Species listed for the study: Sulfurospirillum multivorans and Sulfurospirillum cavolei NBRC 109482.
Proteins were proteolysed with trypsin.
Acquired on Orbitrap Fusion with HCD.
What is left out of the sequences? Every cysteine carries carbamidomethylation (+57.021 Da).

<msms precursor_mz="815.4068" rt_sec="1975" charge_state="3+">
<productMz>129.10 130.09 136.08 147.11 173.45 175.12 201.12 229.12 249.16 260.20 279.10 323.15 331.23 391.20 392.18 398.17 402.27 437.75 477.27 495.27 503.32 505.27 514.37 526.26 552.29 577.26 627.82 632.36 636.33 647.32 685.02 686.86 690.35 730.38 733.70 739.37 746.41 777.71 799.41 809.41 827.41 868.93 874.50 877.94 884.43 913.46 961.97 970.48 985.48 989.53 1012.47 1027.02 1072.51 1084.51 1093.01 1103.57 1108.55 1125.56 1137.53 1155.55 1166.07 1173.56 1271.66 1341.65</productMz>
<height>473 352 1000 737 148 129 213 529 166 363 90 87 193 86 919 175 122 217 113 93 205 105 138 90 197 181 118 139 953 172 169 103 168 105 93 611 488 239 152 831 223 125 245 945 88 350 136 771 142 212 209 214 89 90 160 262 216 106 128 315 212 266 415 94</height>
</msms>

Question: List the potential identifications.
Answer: {"IDYINAHGTSTPANDKNETAAIK": "almost certain"}

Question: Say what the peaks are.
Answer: 147.11 -> y1; 260.20 -> y2; 331.23 -> y3; 402.27 -> y4; 503.32 -> y5; 632.36 -> y6; 746.41 -> y7; 874.50 -> y8; 437.75 -> y8++; 989.53 -> y9; 495.27 -> y9++; 1103.57 -> y10; 552.29 -> y10++; 1271.66 -> y12; 636.33 -> y12++; 686.86 -> y13++; 730.38 -> y14++; 809.41 -> y16++; 877.94 -> y17++; 913.46 -> y18++; 970.48 -> y19++; 1027.02 -> y20++; 685.02 -> y20+++; 1108.55 -> y21++; 739.37 -> y21+++; 1166.07 -> y22++; 777.71 -> y22+++; 229.12 -> b2; 392.18 -> b3; 505.27 -> b4; 690.35 -> b6; 827.41 -> b7; 884.43 -> b8; 985.48 -> b9; 1072.51 -> b10; 1173.56 -> b11; 1341.65 -> b13; 1093.01 -> b21++; 129.10 -> y1-H2O; 130.09 -> y1-NH3; 627.82 -> y12-NH3++; 868.93 -> y17-H2O++; 961.97 -> y19-NH3++; 1155.55 -> b11-H2O; 1084.51 -> b21-NH3++; 201.12 -> a2; 477.27 -> a4; 799.41 -> a7; 279.10 -> int(DY); 323.15 -> int(NAH); 391.20 -> int(YIN); 398.17 -> int(PAND); 526.26 -> int(PANDK); 136.08 -> Imm-Y